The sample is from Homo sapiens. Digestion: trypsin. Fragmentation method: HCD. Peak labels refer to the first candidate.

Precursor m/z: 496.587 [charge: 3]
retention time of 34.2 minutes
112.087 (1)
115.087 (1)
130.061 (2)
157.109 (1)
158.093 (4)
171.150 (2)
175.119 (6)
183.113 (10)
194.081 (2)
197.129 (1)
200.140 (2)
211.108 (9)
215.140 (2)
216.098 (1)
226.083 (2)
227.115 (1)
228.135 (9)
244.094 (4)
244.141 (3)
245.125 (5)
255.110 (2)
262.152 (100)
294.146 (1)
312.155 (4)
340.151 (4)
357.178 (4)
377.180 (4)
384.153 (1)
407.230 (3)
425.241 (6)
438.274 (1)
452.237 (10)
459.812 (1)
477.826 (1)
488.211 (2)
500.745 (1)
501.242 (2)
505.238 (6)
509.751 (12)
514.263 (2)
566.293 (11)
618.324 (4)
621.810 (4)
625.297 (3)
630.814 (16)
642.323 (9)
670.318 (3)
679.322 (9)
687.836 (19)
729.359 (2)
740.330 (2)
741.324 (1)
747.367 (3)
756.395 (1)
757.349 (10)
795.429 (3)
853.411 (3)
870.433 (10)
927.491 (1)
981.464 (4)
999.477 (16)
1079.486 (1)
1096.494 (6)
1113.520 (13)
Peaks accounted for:
ion	m/z
immonium R-NH3	112.087
y1-H2O+	157.109
y1-NH3+	158.093
y1+	175.119
a2+	200.140
b2-NH3+	211.108
internal NE-CO	216.098
internal NE-H2O	226.083
b2+	228.135
internal NE	244.094
y2-H2O+	244.141
y2-NH3+	245.125
y2+	262.152
b3-NH3+	340.151
b3+	357.178
y3+	377.180
y7++	452.237
y4-NH3+	488.211
y8-H2O++	500.745
y8-NH3++	501.242
y4+	505.238
y8++	509.751
internal EIDR	514.263
y9++	566.293
y5+	618.324
y10-H2O++	621.810
y10++	630.814
y11-NH3++	679.322
y11++	687.836
y6-H2O+	729.359
y6+	747.367
b7-NH3+	853.411
b7+	870.433
Top hit: LNEIDRELQDSR 99%
Matched intensity: 70% | Backbone bonds with an ion: 11 of 11 | Species: Homo sapiens | Order not shown by the fragments: none